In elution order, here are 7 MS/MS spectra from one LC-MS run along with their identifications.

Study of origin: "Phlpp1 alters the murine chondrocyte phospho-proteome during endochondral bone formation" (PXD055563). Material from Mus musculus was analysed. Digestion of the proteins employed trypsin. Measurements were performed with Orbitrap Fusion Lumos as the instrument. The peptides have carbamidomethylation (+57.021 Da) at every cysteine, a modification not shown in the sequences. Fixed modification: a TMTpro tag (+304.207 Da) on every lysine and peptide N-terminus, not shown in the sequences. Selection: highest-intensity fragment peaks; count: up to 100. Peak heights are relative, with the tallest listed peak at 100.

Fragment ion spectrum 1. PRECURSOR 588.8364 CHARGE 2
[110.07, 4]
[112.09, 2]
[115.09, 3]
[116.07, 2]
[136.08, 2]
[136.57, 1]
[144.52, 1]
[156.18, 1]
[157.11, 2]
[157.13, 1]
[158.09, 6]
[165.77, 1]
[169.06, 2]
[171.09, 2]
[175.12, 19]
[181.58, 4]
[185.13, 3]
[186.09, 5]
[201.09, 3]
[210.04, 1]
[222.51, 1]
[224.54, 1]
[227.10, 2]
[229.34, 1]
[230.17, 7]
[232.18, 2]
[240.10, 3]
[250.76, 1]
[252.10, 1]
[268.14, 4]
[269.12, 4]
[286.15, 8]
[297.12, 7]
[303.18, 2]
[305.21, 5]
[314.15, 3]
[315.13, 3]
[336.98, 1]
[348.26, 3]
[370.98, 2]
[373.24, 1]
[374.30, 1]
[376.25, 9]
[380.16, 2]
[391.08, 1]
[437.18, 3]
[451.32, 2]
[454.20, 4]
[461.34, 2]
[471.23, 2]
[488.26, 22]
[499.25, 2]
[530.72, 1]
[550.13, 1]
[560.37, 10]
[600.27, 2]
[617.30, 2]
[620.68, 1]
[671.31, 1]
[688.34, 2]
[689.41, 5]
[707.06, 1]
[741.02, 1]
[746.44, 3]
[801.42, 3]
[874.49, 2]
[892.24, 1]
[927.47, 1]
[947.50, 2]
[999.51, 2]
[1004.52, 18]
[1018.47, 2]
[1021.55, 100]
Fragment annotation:
* 175.12 = y1 +R
* 303.18 = y2 +Q
* 488.26 = y4 +GQ
* 617.30 = y5 +E
* 688.34 = y6 +A
* 801.42 = y7 +L
* 376.25 = b1 +A
* 560.37 = b3 +LA
* 689.41 = b4 +E
* 746.44 = b5 +G
* 874.49 = b6 +Q
* 157.11 = y1-H2O
* 158.09 = y1-NH3
* 286.15 = y2-NH3
* 471.23 = y4-NH3
* 600.27 = y5-NH3
* 671.31 = y6-NH3
* 348.26 = a1
* 461.34 = a2
* 297.12 = internal EGQ-H2O
* 314.15 = internal GQQ
* 315.13 = internal EGQ
* 112.09 = Imm-R-NH3
* 305.21 = whole tag
Candidate sequences: {"ALAEGQQR": 0.99}
Modified residues: only the fixed ones | Source protein: Enhancer of mRNA-decapping protein 4 (Edc4, Q3UJB9) | Species: Mus musculus | Order taken from the database: none

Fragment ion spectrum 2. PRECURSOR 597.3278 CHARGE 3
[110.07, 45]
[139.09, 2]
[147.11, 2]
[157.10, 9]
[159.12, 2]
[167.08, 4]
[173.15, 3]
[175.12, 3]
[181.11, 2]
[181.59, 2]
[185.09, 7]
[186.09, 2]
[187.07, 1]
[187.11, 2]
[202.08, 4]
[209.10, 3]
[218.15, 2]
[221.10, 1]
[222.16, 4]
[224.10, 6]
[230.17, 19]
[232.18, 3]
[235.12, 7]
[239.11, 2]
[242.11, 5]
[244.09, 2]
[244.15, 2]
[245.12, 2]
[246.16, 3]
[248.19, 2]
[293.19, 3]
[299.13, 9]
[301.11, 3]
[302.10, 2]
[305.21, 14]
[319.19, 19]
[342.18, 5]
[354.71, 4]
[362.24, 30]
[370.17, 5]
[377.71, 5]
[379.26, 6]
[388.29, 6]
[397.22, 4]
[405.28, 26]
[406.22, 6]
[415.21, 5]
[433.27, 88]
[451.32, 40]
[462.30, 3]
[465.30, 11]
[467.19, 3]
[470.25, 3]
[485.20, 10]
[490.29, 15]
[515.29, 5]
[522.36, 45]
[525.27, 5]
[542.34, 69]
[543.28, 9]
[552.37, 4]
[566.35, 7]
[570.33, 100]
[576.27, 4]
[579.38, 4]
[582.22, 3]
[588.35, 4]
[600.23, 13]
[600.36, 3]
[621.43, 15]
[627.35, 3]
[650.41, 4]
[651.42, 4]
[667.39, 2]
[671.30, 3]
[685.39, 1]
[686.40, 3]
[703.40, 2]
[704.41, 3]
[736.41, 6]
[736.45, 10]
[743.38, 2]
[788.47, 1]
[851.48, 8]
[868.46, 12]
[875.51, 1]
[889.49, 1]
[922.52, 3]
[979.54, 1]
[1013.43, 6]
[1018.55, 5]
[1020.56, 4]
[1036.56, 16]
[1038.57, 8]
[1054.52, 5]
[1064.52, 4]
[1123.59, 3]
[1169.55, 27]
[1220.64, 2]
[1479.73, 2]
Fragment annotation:
* 451.32 = y1 +K
* 522.36 = y2 +A
* 621.43 = y3 +V
* 736.45 = y4 +D
* 851.48 = y5 +D
* 922.52 = y6 +A
* 979.54 = y7 +G
* 1036.56 = y8 +G
* 1123.59 = y9 +S
* 1220.64 = y10 +P
* 362.24 = b1 +G
* 433.27 = b2 +A
* 570.33 = b3 +H
* 667.39 = b4 +P
* 377.71 = b5++ +S
* 406.22 = b6++ +G
* 868.46 = b7 +G
* 470.25 = b8++ +A
* 1054.52 = b9 +D
* 1169.55 = b10 +D
* 1018.55 = y8-H2O
* 736.41 = b5-H2O
* 397.22 = b6-H2O++
* 576.27 = b10-H2O++
* 405.28 = a2
* 542.34 = a3
* 157.10 = internal PS-CO
* 167.08 = internal PS-H2O
* 181.11 = internal AH-CO
* 185.09 = internal PS
* 186.09 = internal GGA
* 187.07 = internal AD
* 202.08 = internal SGG
* 209.10 = internal AH
* 224.10 = internal PSG-H2O
* 235.12 = internal HP
* 242.11 = internal PSG
* 244.09 = internal GAD
* 299.13 = internal PSGG
* 301.11 = internal GGAD
* 302.10 = internal ADD
* 370.17 = internal PSGGA
* 485.20 = internal PSGGAD
* 110.07 = Imm-H
* 305.21 = whole tag
Candidate sequences: {"GAHPSGGADDVAK": 0.99}
Modified residues: only the fixed ones | Source protein: Cytoskeleton-associated protein 4 (Ckap4, Q8BMK4) | Species: Mus musculus | Order taken from the database: none

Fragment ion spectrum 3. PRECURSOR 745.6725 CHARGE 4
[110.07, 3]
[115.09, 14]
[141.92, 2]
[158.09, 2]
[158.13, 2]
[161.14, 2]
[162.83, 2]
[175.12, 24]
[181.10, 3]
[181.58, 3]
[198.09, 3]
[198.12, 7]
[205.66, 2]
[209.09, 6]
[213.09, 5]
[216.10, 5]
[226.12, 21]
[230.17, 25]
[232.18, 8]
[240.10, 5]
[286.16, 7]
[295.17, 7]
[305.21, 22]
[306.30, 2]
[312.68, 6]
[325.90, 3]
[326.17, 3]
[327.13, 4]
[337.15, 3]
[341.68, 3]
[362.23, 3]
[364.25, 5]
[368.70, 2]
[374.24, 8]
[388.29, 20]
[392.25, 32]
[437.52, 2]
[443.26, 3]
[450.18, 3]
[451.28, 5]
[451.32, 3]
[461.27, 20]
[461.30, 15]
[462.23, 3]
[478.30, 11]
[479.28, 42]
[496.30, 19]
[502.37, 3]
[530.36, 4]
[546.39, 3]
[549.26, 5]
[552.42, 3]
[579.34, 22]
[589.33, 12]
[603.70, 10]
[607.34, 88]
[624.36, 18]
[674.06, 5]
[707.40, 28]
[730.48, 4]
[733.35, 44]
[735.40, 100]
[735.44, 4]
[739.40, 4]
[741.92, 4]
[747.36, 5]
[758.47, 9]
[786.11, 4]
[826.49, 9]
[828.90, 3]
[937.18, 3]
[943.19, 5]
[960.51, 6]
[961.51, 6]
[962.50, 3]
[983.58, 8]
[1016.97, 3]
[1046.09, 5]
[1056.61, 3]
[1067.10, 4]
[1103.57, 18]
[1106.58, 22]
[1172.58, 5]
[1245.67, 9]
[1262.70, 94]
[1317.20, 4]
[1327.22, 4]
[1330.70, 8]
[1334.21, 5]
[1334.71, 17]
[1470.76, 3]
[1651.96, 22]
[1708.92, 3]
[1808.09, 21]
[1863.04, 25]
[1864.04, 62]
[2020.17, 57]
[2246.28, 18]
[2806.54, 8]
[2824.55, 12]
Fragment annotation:
* 175.12 = y1 +R
* 462.23 = y4 +GTE
* 549.26 = y5 +S
* 733.35 = y7 +PS
* 1262.70 = y9 +PK
* 1808.09 = y11 +LK
* 2020.17 = y13 +PD
* 674.06 = y13+++
* 392.25 = b1 +S
* 479.28 = b2 +S
* 607.34 = b3 +Q
* 735.40 = b4 +Q
* 960.51 = b6 +PQ
* 1172.58 = b8 +PD
* 158.09 = y1-NH3
* 1245.67 = y9-NH3
* 461.27 = b2-H2O
* 589.33 = b3-H2O
* 364.25 = a1
* 451.28 = a2
* 579.34 = a3
* 707.40 = a4
* 198.09 = internal SQ-H2O
* 198.12 = internal QP-CO
* 213.09 = internal PD
* 216.10 = internal SQ
* 226.12 = internal QP
* 326.17 = internal PDL
* 502.37 = internal KP-CO
* 530.36 = internal KP
* 546.39 = internal LK
* 758.47 = internal PDLK
* 983.58 = internal PQPDLK
* 305.21 = whole tag
* 961.51 = b6 isotope
Candidate sequences: {"SSQQPQPDLKPKPSSGTER": 0.99}
Modified residues: only the fixed ones | Source protein: Cordon-bleu protein-like 1 (Cobll1, Q3UMF0) | Species: Mus musculus | Order taken from the database: P5-Q6, P7-D8, L9-K10, P11-K12, P13-S14, G16-E18

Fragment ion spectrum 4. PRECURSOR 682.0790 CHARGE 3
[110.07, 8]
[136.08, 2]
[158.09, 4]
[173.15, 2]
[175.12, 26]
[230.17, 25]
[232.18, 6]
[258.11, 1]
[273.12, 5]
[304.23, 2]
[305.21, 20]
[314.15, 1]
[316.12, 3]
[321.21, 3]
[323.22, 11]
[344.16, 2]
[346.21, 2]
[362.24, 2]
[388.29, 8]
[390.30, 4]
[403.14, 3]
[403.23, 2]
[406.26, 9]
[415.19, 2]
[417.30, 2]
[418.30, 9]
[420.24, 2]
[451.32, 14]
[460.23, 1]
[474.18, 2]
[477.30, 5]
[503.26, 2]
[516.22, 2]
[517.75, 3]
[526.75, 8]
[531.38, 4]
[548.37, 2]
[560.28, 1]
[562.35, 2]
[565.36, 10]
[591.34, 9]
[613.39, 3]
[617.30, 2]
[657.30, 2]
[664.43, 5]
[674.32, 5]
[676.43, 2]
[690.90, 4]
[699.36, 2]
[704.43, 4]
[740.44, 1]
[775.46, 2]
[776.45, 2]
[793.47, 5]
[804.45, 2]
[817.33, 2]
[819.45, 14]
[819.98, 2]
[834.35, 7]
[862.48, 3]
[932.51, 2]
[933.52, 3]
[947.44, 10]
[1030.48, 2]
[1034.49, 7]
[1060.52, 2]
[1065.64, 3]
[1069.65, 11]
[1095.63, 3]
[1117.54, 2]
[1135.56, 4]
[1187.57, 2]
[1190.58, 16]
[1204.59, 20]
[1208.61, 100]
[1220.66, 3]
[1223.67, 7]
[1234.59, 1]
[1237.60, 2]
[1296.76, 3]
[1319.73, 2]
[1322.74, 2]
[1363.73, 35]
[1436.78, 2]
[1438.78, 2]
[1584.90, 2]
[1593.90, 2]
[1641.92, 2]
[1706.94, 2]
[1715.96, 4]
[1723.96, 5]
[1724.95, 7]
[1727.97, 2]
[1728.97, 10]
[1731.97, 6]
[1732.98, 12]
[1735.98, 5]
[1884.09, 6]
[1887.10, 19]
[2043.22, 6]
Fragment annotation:
* 451.32 = y1 +K
* 565.36 = y2 +N
* 664.43 = y3 +V
* 793.47 = y4 +E
* 613.39 = y5++ +K
* 819.98 = y9++
* 406.26 = b1 +T
* 477.30 = b2 +A
* 591.34 = b3 +N
* 704.43 = b4 +L
* 819.45 = b5 +D
* 690.90 = b7++ +KE
* 740.44 = b8++ +V
* 1593.90 = b9 +N
* 775.46 = y4-H2O
* 776.45 = y4-NH3
* 676.43 = a4
* 305.21 = whole tag
Candidate sequences: {"TANLDKEVNK": 0.90}
Modified residues: only the fixed ones | Source protein: C-1-tetrahydrofolate synthase, cytoplasmic (Mthfd1, Q922D8) | Species: Mus musculus | Order taken from the database: none
Probably co-isolated: LLCGGGAAADR, charge 2, m/z 682.87; its peaks: y1 175.12, y5 503.26, b2 531.38, y6 560.28, y7 617.30, y8 674.32, y9 834.35, b6 862.48, b7 933.52, y10 947.44

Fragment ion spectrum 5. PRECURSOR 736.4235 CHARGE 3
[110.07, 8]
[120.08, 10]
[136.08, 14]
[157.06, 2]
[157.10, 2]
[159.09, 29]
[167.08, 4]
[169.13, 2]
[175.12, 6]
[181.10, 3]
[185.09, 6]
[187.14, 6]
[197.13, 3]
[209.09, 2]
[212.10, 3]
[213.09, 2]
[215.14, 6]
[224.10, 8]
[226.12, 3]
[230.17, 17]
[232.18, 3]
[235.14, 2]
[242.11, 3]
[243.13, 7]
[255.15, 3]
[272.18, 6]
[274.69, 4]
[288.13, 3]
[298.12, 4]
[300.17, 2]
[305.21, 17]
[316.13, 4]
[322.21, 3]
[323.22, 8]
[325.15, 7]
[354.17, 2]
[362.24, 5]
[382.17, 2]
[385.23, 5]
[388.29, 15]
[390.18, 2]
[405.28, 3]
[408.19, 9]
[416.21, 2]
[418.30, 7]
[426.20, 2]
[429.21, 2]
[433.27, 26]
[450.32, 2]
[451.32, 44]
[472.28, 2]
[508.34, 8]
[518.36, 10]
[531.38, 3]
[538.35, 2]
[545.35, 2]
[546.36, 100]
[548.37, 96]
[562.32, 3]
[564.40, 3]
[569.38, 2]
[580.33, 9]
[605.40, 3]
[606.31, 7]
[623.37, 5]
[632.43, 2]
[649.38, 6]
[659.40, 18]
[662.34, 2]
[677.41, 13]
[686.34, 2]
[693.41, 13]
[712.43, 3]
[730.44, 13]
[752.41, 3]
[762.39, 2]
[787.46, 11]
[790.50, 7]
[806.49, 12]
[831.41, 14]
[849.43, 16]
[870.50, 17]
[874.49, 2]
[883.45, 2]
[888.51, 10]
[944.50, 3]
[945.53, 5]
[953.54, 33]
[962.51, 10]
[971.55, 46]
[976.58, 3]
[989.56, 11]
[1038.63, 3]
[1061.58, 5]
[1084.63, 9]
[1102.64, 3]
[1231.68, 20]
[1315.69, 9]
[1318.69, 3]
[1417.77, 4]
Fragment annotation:
* 451.32 = y1 +K
* 548.37 = y2 +P
* 274.69 = y2++
* 677.41 = y3 +E
* 790.50 = y4 +L
* 976.58 = y5 +W
* 362.24 = b1 +G
* 433.27 = b2 +A
* 546.36 = b3 +L
* 730.44 = b5 +PS
* 787.46 = b6 +G
* 888.51 = b7 +T
* 989.56 = b8 +T
* 1102.64 = b9 +I
* 1231.68 = b10 +E
* 1417.77 = b11 +W
* 659.40 = y3-H2O
* 712.43 = b5-H2O
* 870.50 = b7-H2O
* 971.55 = b8-H2O
* 1084.63 = b9-H2O
* 405.28 = a2
* 518.36 = a3
* 157.10 = internal PS-CO
* 167.08 = internal PS-H2O
* 185.09 = internal PS
* 187.14 = internal TI-CO
* 197.13 = internal TI-H2O
* 215.14 = internal TI
* 224.10 = internal PSG-H2O
* 242.11 = internal PSG
* 243.13 = internal IE
* 272.18 = internal WL-CO
* 288.13 = internal EW-CO
* 298.12 = internal EW-H2O
* 300.17 = internal WL
* 316.13 = internal EW
* 429.21 = internal IEW
* 159.09 = Imm-W
* 305.21 = whole tag
Candidate sequences: {"GALPSGTTIEWLEPK": 0.99}
Modified residues: only the fixed ones | Source protein: Oxysterol-binding protein-related protein 11 (Osbpl11, Q8CI95) | Species: Mus musculus | Order taken from the database: P4-S5

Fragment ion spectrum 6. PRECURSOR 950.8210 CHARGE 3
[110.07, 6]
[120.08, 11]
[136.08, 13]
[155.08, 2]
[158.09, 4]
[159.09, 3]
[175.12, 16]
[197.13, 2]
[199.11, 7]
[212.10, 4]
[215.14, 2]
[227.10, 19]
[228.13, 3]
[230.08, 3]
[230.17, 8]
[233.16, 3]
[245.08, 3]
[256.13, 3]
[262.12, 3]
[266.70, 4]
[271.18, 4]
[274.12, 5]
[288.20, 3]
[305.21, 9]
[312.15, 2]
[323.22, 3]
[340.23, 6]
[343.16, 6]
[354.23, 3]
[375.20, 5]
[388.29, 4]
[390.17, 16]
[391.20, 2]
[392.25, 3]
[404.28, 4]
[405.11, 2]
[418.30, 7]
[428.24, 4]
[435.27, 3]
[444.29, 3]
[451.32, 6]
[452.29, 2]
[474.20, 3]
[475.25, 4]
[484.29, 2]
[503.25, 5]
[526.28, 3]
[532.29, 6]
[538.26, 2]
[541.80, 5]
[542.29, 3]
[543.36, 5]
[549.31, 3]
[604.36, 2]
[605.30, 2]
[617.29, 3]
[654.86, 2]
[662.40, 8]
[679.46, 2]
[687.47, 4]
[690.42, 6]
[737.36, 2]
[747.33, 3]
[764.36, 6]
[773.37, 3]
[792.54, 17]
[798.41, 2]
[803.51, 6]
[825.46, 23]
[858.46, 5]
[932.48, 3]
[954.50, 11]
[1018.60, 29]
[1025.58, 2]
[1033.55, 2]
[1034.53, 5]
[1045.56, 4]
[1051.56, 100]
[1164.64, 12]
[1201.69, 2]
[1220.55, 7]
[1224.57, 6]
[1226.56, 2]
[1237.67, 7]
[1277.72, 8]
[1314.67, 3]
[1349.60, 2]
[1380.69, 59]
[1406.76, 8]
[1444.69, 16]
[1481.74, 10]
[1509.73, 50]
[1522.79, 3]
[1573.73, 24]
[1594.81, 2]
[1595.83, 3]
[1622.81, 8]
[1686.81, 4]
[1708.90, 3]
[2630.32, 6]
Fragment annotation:
* 175.12 = y1 +R
* 288.20 = y2 +I
* 435.27 = y3 +F
* 549.31 = y4 +N
* 662.40 = y5 +L
* 825.46 = y6 +Y
* 954.50 = y7 +E
* 1051.56 = y8 +P
* 526.28 = y8++
* 1164.64 = y9 +I
* 1277.72 = y10 +L
* 1406.76 = y11 +E
* 764.36 = y18+++
* 354.23 = b3++ +RVF
* 484.29 = b5++ +IM(ox)
* 541.80 = b6++ +D
* 1444.69 = b9 +SCD
* 1573.73 = b10 +E
* 1686.81 = b11 +L
* 158.09 = y1-NH3
* 271.18 = y2-NH3
* 532.29 = y4-NH3
* 1033.55 = y8-H2O
* 1034.53 = y8-NH3
* 543.36 = b2-NH3
* 690.42 = b3-NH3
* 803.51 = b4-NH3
* 1018.60 = b6-CH4SO
* 1380.69 = b9-CH4SO
* 1509.73 = b10-CH4SO
* 1622.81 = b11-CH4SO
* 679.46 = a3
* 199.11 = internal PE-CO
* 227.10 = internal PE
* 228.13 = internal LN
* 245.08 = internal DE
* 262.12 = internal NF
* 375.20 = internal LNF
* 390.17 = internal PEY
* 391.20 = internal YLN
* 405.11 = internal CDE
* 503.25 = internal IPEY
* 538.26 = internal YLNF
* 617.29 = internal PEYLN
* 120.08 = Imm-F
* 136.08 = Imm-Y
* 305.21 = whole tag
Candidate sequences: {"RVFIM(ox)DSCDELIPEYLNFIR": 0.99}
Modified residues: oxidation on M5 | Source protein: Heat shock protein HSP 90-beta (Hsp90ab1, P11499) | Species: Mus musculus | Order taken from the database: R1-V2, I4-M5, S7-D9

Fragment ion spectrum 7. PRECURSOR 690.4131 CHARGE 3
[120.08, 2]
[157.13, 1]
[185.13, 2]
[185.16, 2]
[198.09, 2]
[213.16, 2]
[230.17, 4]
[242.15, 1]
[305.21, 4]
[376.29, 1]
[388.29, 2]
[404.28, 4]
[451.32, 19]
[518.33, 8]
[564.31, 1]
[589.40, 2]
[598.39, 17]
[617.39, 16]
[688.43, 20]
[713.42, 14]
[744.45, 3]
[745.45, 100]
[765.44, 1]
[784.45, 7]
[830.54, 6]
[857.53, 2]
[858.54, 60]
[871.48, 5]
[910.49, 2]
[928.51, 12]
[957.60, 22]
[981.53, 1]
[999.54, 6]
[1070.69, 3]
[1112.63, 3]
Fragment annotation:
* 451.32 = y1 +K
* 598.39 = y2 +F
* 713.42 = y3 +D
* 784.45 = y4 +A
* 871.48 = y5 +S
* 928.51 = y6 +G
* 999.54 = y7 +A
* 1112.63 = y8 +L
* 404.28 = b1 +V
* 518.33 = b2 +N
* 617.39 = b3 +V
* 688.43 = b4 +A
* 745.45 = b5 +G
* 858.54 = b6 +L
* 957.60 = b7 +V
* 1070.69 = b8 +L
* 910.49 = y6-H2O
* 981.53 = y7-H2O
* 376.29 = a1
* 589.40 = a3
* 830.54 = a6
* 157.13 = internal LA-CO
* 185.13 = internal LA
* 185.16 = internal LV-CO
* 213.16 = internal LV
* 242.15 = internal AGL
* 120.08 = Imm-F
* 305.21 = whole tag
Candidate sequences: {"VNVAGLVLAGSADFK": 0.99}
Modified residues: only the fixed ones | Source protein: Eukaryotic peptide chain release factor subunit 1 (Etf1, Q8BWY3) | Species: Mus musculus | Order taken from the database: none